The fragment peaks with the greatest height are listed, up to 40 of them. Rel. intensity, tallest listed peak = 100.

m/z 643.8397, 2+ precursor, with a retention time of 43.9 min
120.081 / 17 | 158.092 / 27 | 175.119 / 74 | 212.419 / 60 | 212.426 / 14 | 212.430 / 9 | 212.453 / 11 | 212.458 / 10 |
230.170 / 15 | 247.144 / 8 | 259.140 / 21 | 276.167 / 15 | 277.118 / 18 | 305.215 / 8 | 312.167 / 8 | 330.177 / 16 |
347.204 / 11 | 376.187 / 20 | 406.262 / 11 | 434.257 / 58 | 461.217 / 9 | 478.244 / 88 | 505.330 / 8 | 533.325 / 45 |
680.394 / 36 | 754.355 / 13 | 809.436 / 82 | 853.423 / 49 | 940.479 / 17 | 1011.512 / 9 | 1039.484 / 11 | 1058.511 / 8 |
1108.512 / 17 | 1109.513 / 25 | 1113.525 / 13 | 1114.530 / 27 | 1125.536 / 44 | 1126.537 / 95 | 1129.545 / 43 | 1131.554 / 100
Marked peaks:
120.081: immonium F
158.092: y1-17
175.119: y1
247.144: internal-VF
259.140: y2-17
276.167: y2
277.118: internal-FE
305.215: tag ion
330.177: y3-17
347.204: y3
376.187: internal-VFE
406.262: a1
434.257: b1
461.217: y4-17
478.244: y4
505.330: a2
533.325: b2
680.394: b3
754.355: y6
809.436: b4
853.423: y7
940.479: b5
1011.512: b6
Hits:
1. [TMTpro]-EVFEMATR, secure, 99%
Elemental formula: C50[13C]7H92N12[15N]2O17S
Monoisotopic mass: 1285.6661 Da
Precursor error: -1.0 ppm
Explained intensity: 57%
Backbone bonds with an ion: 7 of 7
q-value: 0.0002
Order not fixed by the main ion series: none

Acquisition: Species sampled: Rattus norvegicus. Brain proteomes of two parental rat strains and 29 HXB/BXH recombinant inbred strains were profiled by TMT-based proteomics to map genetic regulation of protein expression. Runs are fractions of pooled TMT-labelled samples, so individual strains are mixed within each run. Experimental condition: material: whole brain. Digest: trypsin. Spectra were recorded on Orbitrap Fusion using HCD fragmentation.